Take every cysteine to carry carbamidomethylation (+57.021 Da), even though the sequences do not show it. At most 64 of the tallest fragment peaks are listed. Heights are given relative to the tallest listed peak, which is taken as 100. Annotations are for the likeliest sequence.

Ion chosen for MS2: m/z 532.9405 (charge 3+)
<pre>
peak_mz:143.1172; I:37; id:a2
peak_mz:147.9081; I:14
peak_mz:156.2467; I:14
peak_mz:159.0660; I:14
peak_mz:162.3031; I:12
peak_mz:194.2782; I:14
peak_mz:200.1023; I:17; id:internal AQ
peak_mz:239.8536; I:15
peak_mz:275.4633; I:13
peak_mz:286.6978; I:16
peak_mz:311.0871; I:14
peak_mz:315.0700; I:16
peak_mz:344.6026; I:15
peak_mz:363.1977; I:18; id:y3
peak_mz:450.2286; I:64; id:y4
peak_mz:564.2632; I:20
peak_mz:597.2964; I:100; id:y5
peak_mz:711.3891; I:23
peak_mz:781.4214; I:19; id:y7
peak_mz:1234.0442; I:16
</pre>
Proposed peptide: GLTMAQVDAIFSSTR
Match confidence: 90%
Could also be: none
PTMs: none | Elemental formula: C68H113N19O23S | Theoretical neutral mass: 1595.7977 Da | Mass error: +1.2 ppm | Bond coverage: 4 of 14 | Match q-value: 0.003 | Order taken from the database: G1-D8, A9-I10, S13-R15

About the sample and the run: Enzyme: trypsin. The instrument in this experiment was Orbitrap Fusion Lumos; ions were fragmented by HCD.